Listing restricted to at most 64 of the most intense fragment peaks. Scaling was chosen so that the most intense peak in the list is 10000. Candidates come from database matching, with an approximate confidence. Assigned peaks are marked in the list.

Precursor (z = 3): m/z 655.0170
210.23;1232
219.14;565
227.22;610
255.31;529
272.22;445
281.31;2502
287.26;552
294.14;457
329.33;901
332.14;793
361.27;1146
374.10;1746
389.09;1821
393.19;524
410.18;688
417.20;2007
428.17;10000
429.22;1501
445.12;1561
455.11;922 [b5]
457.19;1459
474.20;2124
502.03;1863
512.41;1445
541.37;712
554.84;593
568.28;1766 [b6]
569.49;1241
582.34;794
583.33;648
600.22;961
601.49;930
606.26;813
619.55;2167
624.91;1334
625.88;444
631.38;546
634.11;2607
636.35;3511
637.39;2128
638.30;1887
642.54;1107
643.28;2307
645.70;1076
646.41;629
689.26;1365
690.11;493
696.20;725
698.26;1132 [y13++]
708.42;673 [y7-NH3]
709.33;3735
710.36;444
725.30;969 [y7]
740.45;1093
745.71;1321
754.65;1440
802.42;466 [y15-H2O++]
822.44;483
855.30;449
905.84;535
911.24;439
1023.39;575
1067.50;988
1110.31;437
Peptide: AAAQLLQSQAQQSGAQQTK[Label:13C(6)]
Posterior probability: 0.80
Measured neutral mass: 1962.029 Da

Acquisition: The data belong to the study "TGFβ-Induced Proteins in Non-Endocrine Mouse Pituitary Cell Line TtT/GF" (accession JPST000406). Sample from Mus musculus. Experimental condition: strain: TtT/GF; material: cultured cells; silac mix: vehicle (light) and SB431542 TGFβ receptor I inhibitor (heavy); fraction: fraction 23. Proteins were proteolysed with trypsin. The instrument was LTQ Orbitrap. Expect fragment mass errors of up to 0.5 m/z.